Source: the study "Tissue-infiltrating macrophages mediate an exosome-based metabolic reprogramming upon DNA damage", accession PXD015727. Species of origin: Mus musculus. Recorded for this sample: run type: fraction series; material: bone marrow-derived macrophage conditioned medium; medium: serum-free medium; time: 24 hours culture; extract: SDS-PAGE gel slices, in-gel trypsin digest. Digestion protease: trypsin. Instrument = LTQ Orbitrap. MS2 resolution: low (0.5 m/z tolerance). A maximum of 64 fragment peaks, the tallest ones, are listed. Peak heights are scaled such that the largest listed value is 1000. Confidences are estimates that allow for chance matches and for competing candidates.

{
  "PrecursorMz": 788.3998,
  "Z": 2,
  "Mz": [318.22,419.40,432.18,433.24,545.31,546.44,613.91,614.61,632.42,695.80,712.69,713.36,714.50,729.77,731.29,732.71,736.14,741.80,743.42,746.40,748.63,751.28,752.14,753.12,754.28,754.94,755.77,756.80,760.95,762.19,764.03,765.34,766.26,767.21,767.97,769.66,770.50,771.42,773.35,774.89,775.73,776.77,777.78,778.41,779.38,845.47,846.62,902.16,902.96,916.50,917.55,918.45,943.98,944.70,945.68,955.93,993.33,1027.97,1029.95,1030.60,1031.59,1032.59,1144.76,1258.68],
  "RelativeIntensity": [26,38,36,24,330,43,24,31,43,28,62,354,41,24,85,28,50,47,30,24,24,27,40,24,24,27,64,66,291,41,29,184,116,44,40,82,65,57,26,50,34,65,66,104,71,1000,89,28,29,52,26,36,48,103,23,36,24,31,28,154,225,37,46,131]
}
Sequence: (+57.02)-M(+15.99)INLSVPDTIDER (likely)
Assigned peaks:
318.22  b2
432.18  b3
545.31  b4
546.44  b4 13C
632.42  b5
713.36  b6-H2O
731.29  b6 or y6-NH3
845.47  y7
846.62  y7 13C
944.70  y8
945.68  y8 13C
1031.59  y9
1032.59  y9 13C
1144.76  y10
1258.68  y11